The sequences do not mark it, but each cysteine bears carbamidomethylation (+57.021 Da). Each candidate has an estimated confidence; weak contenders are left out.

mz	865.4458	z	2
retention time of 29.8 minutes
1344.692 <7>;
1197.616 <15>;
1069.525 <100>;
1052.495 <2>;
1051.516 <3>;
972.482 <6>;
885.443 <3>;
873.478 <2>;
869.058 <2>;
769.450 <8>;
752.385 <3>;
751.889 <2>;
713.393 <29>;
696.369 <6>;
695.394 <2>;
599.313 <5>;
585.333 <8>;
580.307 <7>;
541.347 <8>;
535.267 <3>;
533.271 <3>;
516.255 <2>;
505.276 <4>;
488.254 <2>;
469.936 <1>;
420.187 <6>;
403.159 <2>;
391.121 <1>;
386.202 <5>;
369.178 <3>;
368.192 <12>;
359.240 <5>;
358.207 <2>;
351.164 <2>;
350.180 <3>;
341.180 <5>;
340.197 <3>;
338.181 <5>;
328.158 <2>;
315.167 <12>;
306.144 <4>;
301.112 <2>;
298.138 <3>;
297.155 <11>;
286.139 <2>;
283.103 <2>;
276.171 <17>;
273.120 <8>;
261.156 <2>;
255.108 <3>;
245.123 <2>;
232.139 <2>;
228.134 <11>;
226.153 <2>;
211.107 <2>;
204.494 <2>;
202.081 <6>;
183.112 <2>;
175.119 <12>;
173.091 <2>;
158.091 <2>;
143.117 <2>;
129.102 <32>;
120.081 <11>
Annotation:
175.119 → y1 +R
359.240 → y3 +AI
585.333 → y5 +PE
713.393 → y6 +Q
885.443 → y8 +GD
972.482 → y9 +S
1069.525 → y10 +P
535.267 → y10++
1197.616 → y11 +K
599.313 → y11++
1344.692 → y12 +F
751.889 → y14++ +SA
228.134 → b2 +LN
315.167 → b3 +S
386.202 → b4 +A
533.271 → b5 +F
158.091 → y1-NH3
696.369 → y6-NH3
1051.516 → y10-H2O
1052.495 → y10-NH3
211.107 → b2-NH3
297.155 → b3-H2O
298.138 → b3-NH3
368.192 → b4-H2O
369.178 → b4-NH3
358.207 → a4
505.276 → a5
202.081 → int(NS)
226.153 → int(KP)
255.108 → int(NSA-H2O)
273.120 → int(NSA)
276.171 → int(FK)
301.112 → int(GDQ)
306.144 → int(SAF)
420.187 → int(NSAF)
120.081 → Imm-F
752.385 → y14++ isotope
Likeliest peptide: LNSAFKPSGDQPEAIR
Est. probability: 99%
Modifications: none
Formula: C75H120N22O25
Monoisotopic mass: 1728.8795 Da
Error: -1.4 ppm
Intensity explained: 76%
Cleavages seen: 11 of 15

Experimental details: The specimen is from Escherichia coli. Enzyme: trypsin. MS/MS on Q Exactive, fragmentation by HCD.